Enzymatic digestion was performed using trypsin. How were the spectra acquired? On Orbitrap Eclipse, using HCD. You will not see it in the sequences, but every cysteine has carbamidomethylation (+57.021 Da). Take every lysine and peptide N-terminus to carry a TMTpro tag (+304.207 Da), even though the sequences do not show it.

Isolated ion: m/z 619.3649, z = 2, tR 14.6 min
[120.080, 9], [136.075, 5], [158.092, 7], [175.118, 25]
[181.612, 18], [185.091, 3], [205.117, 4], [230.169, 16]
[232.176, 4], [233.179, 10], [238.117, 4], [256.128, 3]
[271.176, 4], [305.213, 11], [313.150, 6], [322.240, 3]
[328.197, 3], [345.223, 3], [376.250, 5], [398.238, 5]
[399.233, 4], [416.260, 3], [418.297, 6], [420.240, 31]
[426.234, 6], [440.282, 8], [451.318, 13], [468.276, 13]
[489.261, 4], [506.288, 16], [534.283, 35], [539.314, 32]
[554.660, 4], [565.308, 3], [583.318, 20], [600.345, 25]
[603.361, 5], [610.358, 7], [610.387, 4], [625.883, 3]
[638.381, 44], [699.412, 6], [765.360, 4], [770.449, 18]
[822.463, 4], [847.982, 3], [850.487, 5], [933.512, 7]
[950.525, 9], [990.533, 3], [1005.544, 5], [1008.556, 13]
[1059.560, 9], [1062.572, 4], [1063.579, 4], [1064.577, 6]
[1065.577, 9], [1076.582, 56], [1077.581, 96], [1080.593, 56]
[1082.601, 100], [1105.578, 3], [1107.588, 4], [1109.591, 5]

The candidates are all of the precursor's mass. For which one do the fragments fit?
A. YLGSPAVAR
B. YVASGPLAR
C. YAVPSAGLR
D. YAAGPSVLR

C. b and y ions with a match: 8 for A, 5 for B, 11 for C and 7 for D.

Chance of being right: 0.99
What each peak is: 175.118 [y1] | 345.223 [y3] | 416.260 [y4] | 600.345 [y6] | 699.412 [y7] | 770.449 [y8] | 468.276 [b1] | 539.314 [b2] | 638.381 [b3] | 822.463 [b5] | 950.525 [b7] | 158.092 [y1-NH3] | 271.176 [y2-NH3] | 328.197 [y3-NH3] | 399.233 [y4-NH3] | 583.318 [y6-NH3] | 440.282 [a1] | 610.387 [a3] | 610.358 [parent-H2O(2+)] | 238.117 [PSA-H2O internal] | 256.128 [PSA internal] | 313.150 [PSAG internal] | 426.234 [PSAGL internal] | 136.075 [imm(Y)] | 305.213 [tag ion]